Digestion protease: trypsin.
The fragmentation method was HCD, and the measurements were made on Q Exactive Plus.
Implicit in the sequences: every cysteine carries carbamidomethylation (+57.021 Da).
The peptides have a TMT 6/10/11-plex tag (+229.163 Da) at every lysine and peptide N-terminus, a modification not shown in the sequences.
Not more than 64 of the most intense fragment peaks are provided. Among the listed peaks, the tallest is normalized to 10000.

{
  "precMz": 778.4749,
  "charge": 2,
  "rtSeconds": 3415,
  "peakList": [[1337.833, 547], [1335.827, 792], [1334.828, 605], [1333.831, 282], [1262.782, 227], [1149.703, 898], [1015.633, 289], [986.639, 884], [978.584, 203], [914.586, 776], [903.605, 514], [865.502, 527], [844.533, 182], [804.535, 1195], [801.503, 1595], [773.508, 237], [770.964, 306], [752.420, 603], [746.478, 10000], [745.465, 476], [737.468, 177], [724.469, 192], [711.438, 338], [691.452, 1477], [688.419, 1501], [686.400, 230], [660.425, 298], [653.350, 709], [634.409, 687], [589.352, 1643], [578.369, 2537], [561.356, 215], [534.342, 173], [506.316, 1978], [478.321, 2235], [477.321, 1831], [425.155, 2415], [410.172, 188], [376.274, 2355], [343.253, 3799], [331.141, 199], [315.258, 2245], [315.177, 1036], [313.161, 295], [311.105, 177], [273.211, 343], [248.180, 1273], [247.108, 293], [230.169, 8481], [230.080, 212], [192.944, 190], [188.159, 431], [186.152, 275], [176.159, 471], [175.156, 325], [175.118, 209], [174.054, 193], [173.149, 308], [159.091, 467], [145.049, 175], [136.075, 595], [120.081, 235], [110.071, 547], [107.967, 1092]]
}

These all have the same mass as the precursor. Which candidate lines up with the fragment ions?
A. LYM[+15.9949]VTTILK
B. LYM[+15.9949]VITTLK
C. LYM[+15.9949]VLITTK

It is C, LYM[+15.9949]VLITTK. Count the b and y ions that match: 7 for A, 9 for B and 12 for C.

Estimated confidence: 99%
Peak identities: 376.274 y(1); 477.321 y(2); 578.369 y(3); 691.452 y(4); 804.535 y(5); 903.605 y(6); 343.253 b(1); 506.316 b(2); 653.350 b(3); 752.420 b(4); 865.502 b(5); 978.584 b(6); 986.639 y(7)-CH4SO; 1149.703 y(8)-CH4SO; 589.352 b(3)-CH4SO; 688.419 b(4)-CH4SO; 801.503 b(5)-CH4SO; 914.586 b(6)-CH4SO; 1015.633 b(7)-CH4SO; 315.258 a(1); 478.321 a(2); 746.478 precursor-CH4SO^2; 410.172 internal YM[+15.9949]V; 136.075 imm(Y); 230.169 intact tag